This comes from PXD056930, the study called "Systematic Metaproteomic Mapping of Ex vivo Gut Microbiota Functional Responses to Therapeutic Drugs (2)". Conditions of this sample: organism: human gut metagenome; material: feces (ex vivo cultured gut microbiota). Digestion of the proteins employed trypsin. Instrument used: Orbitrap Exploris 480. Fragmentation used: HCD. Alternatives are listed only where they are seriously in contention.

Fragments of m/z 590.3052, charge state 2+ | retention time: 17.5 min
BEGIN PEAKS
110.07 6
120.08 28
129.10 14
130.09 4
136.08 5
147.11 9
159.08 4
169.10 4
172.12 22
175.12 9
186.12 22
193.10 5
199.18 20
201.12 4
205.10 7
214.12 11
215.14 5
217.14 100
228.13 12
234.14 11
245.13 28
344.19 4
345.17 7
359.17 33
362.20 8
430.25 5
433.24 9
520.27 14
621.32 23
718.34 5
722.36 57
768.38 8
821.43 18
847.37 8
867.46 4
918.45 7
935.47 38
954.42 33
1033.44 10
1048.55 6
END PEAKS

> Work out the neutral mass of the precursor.
The calculation (m/z − 1.00728) × 2 returns 1178.596 Da.

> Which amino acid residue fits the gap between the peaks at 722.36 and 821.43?
The spacing comes out at 99.07. That corresponds to valine (V), residue mass 99.07.

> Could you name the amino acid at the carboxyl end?
Lysine (K)

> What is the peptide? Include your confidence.
MLNVTTSAQSK 0.99

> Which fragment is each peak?
a2+ = 217.14, y7+ = 722.36, y9+ = 935.47, b3+ = 359.17, b2+ = 245.13, y6+ = 621.32, internal NV-CO = 186.12, y8+ = 821.43, y5+ = 520.27, y1-H2O+ = 129.10, internal LN = 228.13, y2+ = 234.14, internal NV = 214.12, y4+ = 433.24, y1+ = 147.11, y3+ = 362.20, y9-NH3+ = 918.45, y3-NH3+ = 345.17, y10+ = 1048.55, y1-NH3+ = 130.09, y3-H2O+ = 344.19, internal SA = 159.08, internal VT = 201.12

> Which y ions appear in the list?
y1, y2, y3, y4, y5, y6, y7, y8, y9 and y10.

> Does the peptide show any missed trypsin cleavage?
It has none.

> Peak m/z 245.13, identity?
You are looking at b2+ at m/z 245.13, which corresponds to the first 2 residues (ML), charge 1+.

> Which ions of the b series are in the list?
b2 and b3.